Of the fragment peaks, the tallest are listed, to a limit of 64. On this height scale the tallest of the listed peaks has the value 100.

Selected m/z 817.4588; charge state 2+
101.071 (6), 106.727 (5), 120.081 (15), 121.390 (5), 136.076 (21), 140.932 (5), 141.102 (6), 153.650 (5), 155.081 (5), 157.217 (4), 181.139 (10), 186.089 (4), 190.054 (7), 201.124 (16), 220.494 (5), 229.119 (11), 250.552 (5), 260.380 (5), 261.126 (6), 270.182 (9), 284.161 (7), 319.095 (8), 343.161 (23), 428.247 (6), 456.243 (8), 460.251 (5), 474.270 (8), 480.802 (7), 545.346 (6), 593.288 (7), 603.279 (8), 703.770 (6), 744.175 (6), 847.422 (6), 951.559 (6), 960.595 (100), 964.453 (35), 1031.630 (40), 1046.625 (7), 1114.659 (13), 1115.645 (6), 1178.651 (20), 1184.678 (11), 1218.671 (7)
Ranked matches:
1. DLNLM(ox)APGLTIQAVR(+6) (fair, 75%)
Precursor neutral mass: 1632.903 Da
Annotated peaks:
101.071 6 imm. Q
106.727 5 unassigned
120.081 15 unassigned
121.390 5 unassigned
136.076 21 unassigned
140.932 5 unassigned
141.102 6 unassigned
153.650 5 unassigned
155.081 5 PG internal
157.217 4 unassigned
181.139 10 y1
186.089 4 unassigned
190.054 7 unassigned
201.124 16 a2
220.494 5 unassigned
229.119 11 b2
250.552 5 unassigned
260.380 5 unassigned
261.126 6 LM(ox) internal
270.182 9 unassigned
284.161 7 unassigned
319.095 8 unassigned
343.161 23 b3
428.247 6 a4
456.243 8 b4
460.251 5 unassigned
474.270 8 unassigned
480.802 7 y9++
545.346 6 unassigned
593.288 7 unassigned
603.279 8 b5
703.770 6 unassigned
744.175 6 unassigned
847.422 6 unassigned
951.559 6 unassigned
960.595 100 y9
964.453 35 unassigned
1031.630 40 y10
1046.625 7 unassigned
1114.659 13 y11-CH4SO
1115.645 6 unassigned
1178.651 20 y11
1184.678 11 unassigned
1218.671 7 unassigned

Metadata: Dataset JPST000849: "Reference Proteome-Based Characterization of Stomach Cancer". The sample analysed here came from Homo sapiens. Quantitative proteomic characterization of stomach (gastric) cancer cell lines using a SILAC-labelled reference proteome as an internal standard. Several gastric cancer cell lines (SNU-1, SNU-5, SNU-16, MKN-45, MKN-74) were analysed with replicates and peptide fractionation. Sample conditions: strain: MKN-45; material: cells; health: stomach cancer; fraction: fraction 7. Enzymatic digestion was performed using trypsin. Mass spectrometer Q Exactive, fragmentation HCD.